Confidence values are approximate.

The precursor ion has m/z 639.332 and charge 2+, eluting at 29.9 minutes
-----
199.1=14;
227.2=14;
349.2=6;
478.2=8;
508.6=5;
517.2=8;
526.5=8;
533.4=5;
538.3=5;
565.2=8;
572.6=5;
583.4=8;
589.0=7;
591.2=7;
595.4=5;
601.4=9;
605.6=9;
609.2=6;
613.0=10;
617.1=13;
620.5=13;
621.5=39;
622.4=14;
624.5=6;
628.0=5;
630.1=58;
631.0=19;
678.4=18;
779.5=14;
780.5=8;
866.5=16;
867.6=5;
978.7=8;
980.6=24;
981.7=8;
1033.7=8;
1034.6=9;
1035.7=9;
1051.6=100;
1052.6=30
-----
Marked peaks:
199.1 a_2
227.2 b_2
349.2 y_3
478.2 y_4
526.5 y_10(2+)
583.4 b_6-NH3
630.1 precursor-H2O(2+)
678.4 y_6
779.5 y_7
780.5 y_7 iso1
866.5 y_8
867.6 y_8 iso1
980.6 y_9
981.7 y_9 iso1
1034.6 y_10-NH3
1051.6 y_10
1052.6 y_10 iso1
Suggested sequence: IIANSTSLEDSK
Posterior probability: 0.99
Modified residues: none; Molecular formula: C53H92N14O22; Matched intensity: 61%; Cleavages seen: 7 of 11; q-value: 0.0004; From protein: ATP-dependent helicase/nuclease subunit A (addA, A0A1M5ZV60); Residues: 720-731; Species: Butyrivibrio fibrisolvens; Observed mass: 1276.649 Da; Order taken from the database: S7-L8, D10-K12

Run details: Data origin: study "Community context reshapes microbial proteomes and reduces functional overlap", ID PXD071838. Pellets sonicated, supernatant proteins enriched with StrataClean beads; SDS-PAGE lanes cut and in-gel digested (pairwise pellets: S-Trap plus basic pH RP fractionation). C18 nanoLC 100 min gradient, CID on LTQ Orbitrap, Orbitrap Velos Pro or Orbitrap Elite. Digestion of the proteins employed trypsin. Ions fragmented via CID. Fragment tolerance: 0.5 m/z.